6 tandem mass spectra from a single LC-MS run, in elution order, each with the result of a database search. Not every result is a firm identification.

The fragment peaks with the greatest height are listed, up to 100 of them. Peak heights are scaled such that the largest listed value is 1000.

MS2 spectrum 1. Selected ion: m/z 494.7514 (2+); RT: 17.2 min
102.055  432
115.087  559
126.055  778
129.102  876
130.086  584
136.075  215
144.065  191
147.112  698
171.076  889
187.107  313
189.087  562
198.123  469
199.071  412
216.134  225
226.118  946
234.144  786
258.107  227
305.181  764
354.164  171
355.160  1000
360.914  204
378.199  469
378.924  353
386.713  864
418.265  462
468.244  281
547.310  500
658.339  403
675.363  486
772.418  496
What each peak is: a1 = 102.055; y1-H2O = 129.102; y1-NH3 = 130.086; y1 = 147.112; a2 = 189.087; int. PQ-CO = 198.123; b2-H2O = 199.071; y2-H2O = 216.134; int. PQ = 226.118; y2 = 234.144; int. QE = 258.107; y3 = 305.181; int. PQE = 355.160; y7-NH3++ = 378.199; y7++ = 386.713; y4 = 418.265; int. PQEI = 468.244; y5 = 547.310; y6-NH3 = 658.339; y6 = 675.363; y7 = 772.418
Peptide call: ESPQEIASK 0.99
Protein: Sorbitol dehydrogenase (SORD, A0A9L0SY64)
Location: 304-312
Taxon: Equus caballus
Measured neutral mass: 987.488 Da
Residues whose order the peaks leave open: E1-S2

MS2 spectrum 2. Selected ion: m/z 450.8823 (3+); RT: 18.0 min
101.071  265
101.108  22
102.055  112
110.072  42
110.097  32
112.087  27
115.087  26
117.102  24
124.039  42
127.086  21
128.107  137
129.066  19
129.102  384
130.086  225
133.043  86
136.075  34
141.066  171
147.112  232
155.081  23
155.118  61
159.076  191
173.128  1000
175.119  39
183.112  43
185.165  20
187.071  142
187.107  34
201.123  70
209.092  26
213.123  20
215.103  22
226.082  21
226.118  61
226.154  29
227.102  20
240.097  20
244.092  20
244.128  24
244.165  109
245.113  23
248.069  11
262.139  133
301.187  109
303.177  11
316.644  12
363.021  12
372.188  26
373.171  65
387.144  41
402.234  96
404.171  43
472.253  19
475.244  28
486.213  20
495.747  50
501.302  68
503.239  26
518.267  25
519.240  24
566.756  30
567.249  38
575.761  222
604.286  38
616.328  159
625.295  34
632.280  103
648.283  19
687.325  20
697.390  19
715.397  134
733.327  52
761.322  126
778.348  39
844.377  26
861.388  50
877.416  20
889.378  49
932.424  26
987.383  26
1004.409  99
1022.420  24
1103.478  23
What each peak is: Q immonium = 101.071; K immonium = 101.108; E immonium = 102.055; R-NH3 immonium = 112.087; y1-H2O = 129.102; y1-NH3 = 130.086; C(cam) immonium = 133.043; y1 = 147.112; a2 = 173.128; b2-H2O = 183.112; b2 = 201.123; y2-H2O = 244.128; y2-NH3 = 245.113; y2 = 262.139; y3-H2O = 372.188; y3-NH3 = 373.171; int. C(cam)SR = 404.171; int. SRVE = 472.253; y8++ = 495.747; int. VC(cam)SR = 503.239; y4 = 519.240; y9-H2O++ = 566.756; y9-NH3++ = 567.249; y9++ = 575.761; b5 = 604.286; y10++ = 625.295; y5 = 648.283
Peptide call: TVC(cam)SRVEEQDK 0.99
Protein: Collagen alpha-1(XIV) chain (COL14A1, A0A9L0RD15)
Location: 333-343
Taxon: Equus caballus
Measured neutral mass: 1349.625 Da
Residues whose order the peaks leave open: S4-R5, E8-Q9

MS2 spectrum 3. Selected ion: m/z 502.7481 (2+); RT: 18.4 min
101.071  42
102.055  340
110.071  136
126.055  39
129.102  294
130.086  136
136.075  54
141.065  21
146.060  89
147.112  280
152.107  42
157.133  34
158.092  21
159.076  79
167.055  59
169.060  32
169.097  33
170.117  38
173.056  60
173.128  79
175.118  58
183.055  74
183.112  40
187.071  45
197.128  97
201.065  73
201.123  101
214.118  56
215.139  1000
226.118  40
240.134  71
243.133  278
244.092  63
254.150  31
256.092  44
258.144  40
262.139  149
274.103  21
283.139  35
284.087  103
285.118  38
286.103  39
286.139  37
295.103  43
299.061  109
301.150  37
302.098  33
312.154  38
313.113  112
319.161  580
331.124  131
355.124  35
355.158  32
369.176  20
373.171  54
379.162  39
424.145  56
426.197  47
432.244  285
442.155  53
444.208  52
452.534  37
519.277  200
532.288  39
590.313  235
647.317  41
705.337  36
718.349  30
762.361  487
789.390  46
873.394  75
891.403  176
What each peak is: E immonium = 102.055; y1-H2O = 129.102; y1-NH3 = 130.086; int. AS-H2O = 141.065; y1 = 147.112; int. AS = 159.076; int. EG-H2O = 169.060; int. GD = 173.056; int. SL-CO = 173.128; int. SL-H2O = 183.112; int. EG = 187.071; int. SL = 201.123; a2 = 215.139; int. SLG-H2O = 240.134; b2 = 243.133; int. GDA = 244.092; int. DAS-H2O = 256.092; int. SLG = 258.144; y2 = 262.139; int. DAS = 274.103; int. EGD-H2O = 284.087; int. LGD = 286.139; y3-H2O = 301.150; int. EGD = 302.098; y3 = 319.161; int. GDAS = 331.124; y8-NH3++ = 373.171; y4 = 432.244; y5 = 519.277; y6 = 590.313; y7 = 705.337; y8 = 762.361; y9-H2O = 873.394; y9 = 891.403
Peptide call: LEGDASLGDK 0.99
Measured neutral mass: 1003.482 Da
Residues whose order the peaks leave open: none

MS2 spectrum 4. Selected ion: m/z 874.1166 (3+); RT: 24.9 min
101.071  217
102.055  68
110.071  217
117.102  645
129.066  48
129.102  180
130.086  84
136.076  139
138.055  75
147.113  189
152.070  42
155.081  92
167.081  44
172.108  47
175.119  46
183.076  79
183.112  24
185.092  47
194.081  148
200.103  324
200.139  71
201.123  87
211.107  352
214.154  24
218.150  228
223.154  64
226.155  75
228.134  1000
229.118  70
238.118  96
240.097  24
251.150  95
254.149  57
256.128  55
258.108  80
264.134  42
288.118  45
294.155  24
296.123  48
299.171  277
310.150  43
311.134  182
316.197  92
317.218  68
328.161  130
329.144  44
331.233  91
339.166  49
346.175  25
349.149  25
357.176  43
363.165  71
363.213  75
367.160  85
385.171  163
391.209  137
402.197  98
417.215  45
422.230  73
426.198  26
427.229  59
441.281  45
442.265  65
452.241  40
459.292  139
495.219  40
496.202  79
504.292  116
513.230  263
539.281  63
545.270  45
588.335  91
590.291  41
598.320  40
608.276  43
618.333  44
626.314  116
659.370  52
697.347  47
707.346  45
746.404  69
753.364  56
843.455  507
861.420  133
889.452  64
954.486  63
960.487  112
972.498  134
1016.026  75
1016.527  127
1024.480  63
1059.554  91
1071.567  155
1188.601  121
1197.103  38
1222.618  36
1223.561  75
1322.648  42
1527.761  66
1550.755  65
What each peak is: Q immonium = 101.071; E immonium = 102.055; H immonium = 110.071; y1-H2O = 129.102; y1-NH3 = 130.086; Y immonium = 136.076; y1 = 147.113; int. PG = 155.081; int. PS-H2O = 167.081; int. QA-CO = 172.108; int. PS = 185.092; int. QA = 200.103; a2 = 200.139; y2-NH3 = 201.123; b2-NH3 = 211.107; y2 = 218.150; int. HI-CO = 223.154; b2 = 228.134; int. EV = 229.118; int. PSA-H2O = 238.118; int. EQ-H2O = 240.097; int. HI = 251.150; int. PGV = 254.149; int. PSA = 256.128; int. EQ = 258.108; int. SAE = 288.118; int. GVH = 294.155; b3 = 299.171; int. AEQ-H2O = 311.134; int. QAQ = 328.161; int. AEQ = 329.144; y3 = 331.233; int. AQY = 363.165; int. EPSA = 385.171; int. PGVH = 391.209; int. YPGV = 417.215; y8++ = 422.230; b4 = 427.229; y4-H2O = 441.281; y4-NH3 = 442.265; y4 = 459.292; int. PGVHI = 504.292; int. PSAEQ = 513.230; y5 = 588.335; b5 = 590.291; int. PGVHIN = 618.333; int. PSAEQI = 626.314; y6 = 659.370; y7 = 746.404; y8 = 843.455; b16++ = 889.452; y9-H2O = 954.486; y9 = 972.498; y19++ = 1016.026; y19++ isotope = 1016.527; y10 = 1071.567; y22-NH3++ = 1188.601; y22++ = 1197.103; y14 = 1527.761
Peptide call: VQAQYPGVHINNEVVEPSAEQIAK 0.99
Measured neutral mass: 2619.328 Da
Residues whose order the peaks leave open: V1-Q2, P6-I10, N11-V14

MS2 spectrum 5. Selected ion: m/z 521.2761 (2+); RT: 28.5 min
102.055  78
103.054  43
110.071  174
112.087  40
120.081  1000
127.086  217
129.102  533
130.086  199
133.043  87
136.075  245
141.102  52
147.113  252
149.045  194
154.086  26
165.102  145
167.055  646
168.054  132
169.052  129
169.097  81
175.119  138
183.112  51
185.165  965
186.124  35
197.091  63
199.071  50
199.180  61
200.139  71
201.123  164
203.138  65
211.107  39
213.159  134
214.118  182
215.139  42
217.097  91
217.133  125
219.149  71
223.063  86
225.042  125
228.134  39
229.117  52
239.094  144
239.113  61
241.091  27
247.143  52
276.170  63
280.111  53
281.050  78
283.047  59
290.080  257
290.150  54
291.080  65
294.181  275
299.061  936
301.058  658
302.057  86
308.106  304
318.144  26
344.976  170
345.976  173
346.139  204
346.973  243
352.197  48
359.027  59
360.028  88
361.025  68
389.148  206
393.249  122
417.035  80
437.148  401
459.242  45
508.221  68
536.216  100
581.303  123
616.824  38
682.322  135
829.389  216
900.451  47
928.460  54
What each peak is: E immonium = 102.055; F immonium = 120.081; y1-H2O = 129.102; y1-NH3 = 130.086; C(cam) immonium = 133.043; y1 = 147.113; a2 = 185.165; b2 = 213.159; y2-H2O = 276.170; y2 = 294.181; int. C(cam)EV = 389.148; y3 = 393.249; int. FC(cam)E = 437.148; int. VFC(cam)E = 536.216; y5 = 682.322; y6 = 829.389; y7 = 928.460
Peptide call: LVFC(cam)EVFK 0.99
Protein: Glutamine synthetase (GLUL, A0A9L0SUV0)
Location: 227-234
Taxon: Equus caballus
Measured neutral mass: 1040.538 Da
Residues whose order the peaks leave open: C4-E5

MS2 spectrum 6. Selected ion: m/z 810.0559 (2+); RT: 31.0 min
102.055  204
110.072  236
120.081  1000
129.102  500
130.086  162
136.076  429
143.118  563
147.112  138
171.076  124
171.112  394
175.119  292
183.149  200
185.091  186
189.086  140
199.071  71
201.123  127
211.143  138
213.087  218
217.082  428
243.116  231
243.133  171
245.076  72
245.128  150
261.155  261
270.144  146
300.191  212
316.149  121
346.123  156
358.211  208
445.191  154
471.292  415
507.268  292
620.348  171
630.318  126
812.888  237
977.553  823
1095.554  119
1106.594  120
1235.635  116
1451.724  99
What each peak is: nothing assigned
Peptide call: unidentified
Measured neutral mass: 1618.097 Da

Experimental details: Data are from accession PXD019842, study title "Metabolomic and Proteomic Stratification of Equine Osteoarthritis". Source organism: Equus caballus. Sample details: material: synovial fluid; extract: ProteoMiner depleted. Proteolysis was carried out with trypsin. The mass spectrometer used for acquisition was Q Exactive.